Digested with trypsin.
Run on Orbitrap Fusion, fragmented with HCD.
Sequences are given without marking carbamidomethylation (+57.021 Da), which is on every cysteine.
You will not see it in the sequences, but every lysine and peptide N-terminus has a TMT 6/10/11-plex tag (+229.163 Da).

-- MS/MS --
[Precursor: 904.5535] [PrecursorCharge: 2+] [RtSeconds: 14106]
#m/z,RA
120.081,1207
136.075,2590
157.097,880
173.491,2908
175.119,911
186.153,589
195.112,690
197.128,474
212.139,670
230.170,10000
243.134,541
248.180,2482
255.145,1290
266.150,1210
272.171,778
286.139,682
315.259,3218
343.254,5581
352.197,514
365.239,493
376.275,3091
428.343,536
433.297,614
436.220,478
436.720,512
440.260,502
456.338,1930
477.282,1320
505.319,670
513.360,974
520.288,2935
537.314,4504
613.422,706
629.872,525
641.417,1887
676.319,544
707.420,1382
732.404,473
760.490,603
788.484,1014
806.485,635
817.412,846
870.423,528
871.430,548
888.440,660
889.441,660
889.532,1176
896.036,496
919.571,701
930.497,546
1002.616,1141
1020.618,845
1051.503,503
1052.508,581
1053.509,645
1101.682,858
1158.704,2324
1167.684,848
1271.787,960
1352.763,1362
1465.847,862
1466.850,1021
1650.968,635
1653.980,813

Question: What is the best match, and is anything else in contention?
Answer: LLGQFTLVGIPPAPR
How sure: 99%

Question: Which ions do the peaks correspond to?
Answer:
immonium F 120.081
VG internal 157.097
y(1) 175.119
PP internal 195.112
whole tag 230.170
y(2)-NH3 255.145
PPA internal 266.150
y(2) 272.171
a(1) 315.259
b(1) 343.254
a(2) 428.343
y(4) 440.260
b(2) 456.338
b(3) 513.360
y(5)-NH3 520.288
y(5) 537.314
a(4) 613.422
b(4) 641.417
y(7) 707.420
a(5) 760.490
b(5) 788.484
y(8) 806.485
b(6) 889.532
prec-NH3^2 896.036
y(9) 919.571
b(7) 1002.616
y(10) 1020.618
b(8) 1101.682
b(9) 1158.704
y(11) 1167.684
b(10) 1271.787
y(13) 1352.763
y(14) 1465.847
y(14) M+1 1466.850

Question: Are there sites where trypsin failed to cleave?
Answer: None were missed.

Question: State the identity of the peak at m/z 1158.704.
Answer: m/z 1158.704 is labelled b(9), which refers to the first 9 residues (LLGQFTLVG), charge 1+.

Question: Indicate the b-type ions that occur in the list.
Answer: b1, b2, b3, b4, b5, b6, b7, b8, b9 and b10.

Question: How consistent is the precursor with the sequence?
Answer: Error +0.1 ppm vs. calculated m/z 904.5534.